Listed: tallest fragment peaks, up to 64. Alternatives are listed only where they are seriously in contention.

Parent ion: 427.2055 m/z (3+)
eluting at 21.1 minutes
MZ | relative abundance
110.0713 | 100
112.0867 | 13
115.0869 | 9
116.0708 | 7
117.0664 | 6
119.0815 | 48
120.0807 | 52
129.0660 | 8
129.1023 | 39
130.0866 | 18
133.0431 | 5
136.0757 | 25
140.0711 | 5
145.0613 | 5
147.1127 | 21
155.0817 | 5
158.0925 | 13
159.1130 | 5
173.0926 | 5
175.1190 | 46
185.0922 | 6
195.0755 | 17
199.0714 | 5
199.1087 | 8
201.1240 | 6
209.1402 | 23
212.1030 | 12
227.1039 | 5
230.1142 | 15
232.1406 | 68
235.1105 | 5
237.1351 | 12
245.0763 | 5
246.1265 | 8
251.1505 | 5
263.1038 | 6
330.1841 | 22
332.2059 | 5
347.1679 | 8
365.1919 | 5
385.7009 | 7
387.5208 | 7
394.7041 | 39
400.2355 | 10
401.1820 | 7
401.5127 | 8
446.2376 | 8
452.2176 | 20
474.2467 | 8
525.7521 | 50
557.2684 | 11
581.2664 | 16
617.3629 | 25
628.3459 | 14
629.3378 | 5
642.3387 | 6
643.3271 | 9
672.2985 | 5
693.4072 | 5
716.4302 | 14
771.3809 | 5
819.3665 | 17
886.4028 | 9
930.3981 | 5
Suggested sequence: TQFDEGRVDGR, 99%
Formula: C52H82N18O20
Calculated mass: 1278.5953 Da
Matched intensity: 41%
Bonds covered: 8 of 10
From protein: Liprin-beta-1 (PPFIBP1, Q86W92)
Residues: 738-748
Taxon: Homo sapiens
Stretches of unproven order: T1-Q2, G6-R7
Fragment assignments: 175.1190 y1, 232.1406 y2, 347.1679 y3, 446.2376 y4, 330.1841 y6^2, 394.7041 y7^2, 452.2176 y8^2, 525.7521 y9^2, 230.1142 b2, 158.0925 y1-17, 642.3387 y6-17, 771.3809 y7-17, 385.7009 y7-18^2, 886.4028 y8-17, 581.2664 y10-17^2, 212.1030 b2-18, 112.0867 R-17 immonium, 120.0807 F immonium

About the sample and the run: Organism: Homo sapiens. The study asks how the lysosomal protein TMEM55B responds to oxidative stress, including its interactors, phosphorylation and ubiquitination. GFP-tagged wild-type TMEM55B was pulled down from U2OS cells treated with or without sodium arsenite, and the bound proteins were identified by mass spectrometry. Experimental condition: strain: U2OS; material: cells; genotype: TMEM55B wild type-GFP expression (adenovirus); treatment: sodium arsenite; dose: 300 µM; time: 2 h; extract: GFP pull-down, gel band, chymotrypsin digest. Note that the data were acquired on Orbitrap Fusion Lumos with HCD fragmentation.